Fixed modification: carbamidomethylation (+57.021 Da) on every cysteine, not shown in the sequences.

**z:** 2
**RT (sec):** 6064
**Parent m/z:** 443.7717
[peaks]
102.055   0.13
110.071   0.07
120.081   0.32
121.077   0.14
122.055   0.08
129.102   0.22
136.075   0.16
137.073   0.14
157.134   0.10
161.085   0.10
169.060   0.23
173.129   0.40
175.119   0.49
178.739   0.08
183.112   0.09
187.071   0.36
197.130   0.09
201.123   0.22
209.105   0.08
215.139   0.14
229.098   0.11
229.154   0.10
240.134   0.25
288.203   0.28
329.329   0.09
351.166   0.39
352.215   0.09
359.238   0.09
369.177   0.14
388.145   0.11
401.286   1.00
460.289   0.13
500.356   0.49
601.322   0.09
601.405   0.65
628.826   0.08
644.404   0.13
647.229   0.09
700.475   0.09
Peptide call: EGVTVILR [near certain]
Share of listed intensity explained: 57% | Bonds covered: 6 of 7 | Taxon: Physcomitrium patens | Observed mass: 885.529 Da
Assigned peaks:
175.12	y1
288.20	y2
401.29	y3
500.36	y4
601.41	y5
700.48	y6
187.07	b2
169.06	b2-H2O
369.18	b4-H2O
102.06	a1
173.13	int VT-CO
183.11	int VT-H2O
201.12	int VT

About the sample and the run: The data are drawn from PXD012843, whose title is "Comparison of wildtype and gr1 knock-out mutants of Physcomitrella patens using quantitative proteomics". The biological material was derived from Physcomitrium patens. The sample: material: protonema; treatment: high light; time: 1 h; mixed genotypes: wild type background (plastid roGFP2 sensor line) and gr1 knockout. Digested with trypsin. These are HCD spectra acquired on Q Exactive.